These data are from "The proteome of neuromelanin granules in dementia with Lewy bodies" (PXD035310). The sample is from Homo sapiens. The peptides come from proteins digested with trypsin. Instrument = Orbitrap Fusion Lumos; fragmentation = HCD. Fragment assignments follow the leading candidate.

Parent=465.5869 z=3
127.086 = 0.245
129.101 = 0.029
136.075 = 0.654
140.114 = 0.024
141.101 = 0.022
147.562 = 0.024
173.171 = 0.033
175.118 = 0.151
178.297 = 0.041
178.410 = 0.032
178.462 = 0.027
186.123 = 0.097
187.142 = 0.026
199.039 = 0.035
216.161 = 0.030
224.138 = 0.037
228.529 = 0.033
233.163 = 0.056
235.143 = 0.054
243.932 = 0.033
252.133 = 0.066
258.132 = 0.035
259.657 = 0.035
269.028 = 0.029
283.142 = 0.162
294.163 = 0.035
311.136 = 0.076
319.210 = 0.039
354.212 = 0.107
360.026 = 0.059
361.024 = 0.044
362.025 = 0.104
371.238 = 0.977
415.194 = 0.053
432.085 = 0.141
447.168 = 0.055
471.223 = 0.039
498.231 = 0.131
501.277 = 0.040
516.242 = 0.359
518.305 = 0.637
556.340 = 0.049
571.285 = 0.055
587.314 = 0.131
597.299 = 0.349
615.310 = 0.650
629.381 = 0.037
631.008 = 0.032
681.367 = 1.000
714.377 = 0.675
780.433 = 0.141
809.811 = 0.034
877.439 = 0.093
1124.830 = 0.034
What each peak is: 127.086 = a1; 136.075 = imm(Y); 175.118 = y1; 186.123 = y3^2+; 224.138 = a2; 252.133 = b2; 259.657 = y4^2+; 283.142 = internal YF-28; 311.136 = internal YF; 354.212 = y3-17; 371.238 = y3; 415.194 = b3; 498.231 = b4-18; 501.277 = y4-17; 516.242 = b4; 518.305 = y4; 587.314 = a5; 597.299 = b5-18; 615.310 = b5; 681.367 = y5; 714.377 = b6; 780.433 = y6; 877.439 = b7
Call: [Carbamidomethyl]-PPYTVVYFPVR [favoured]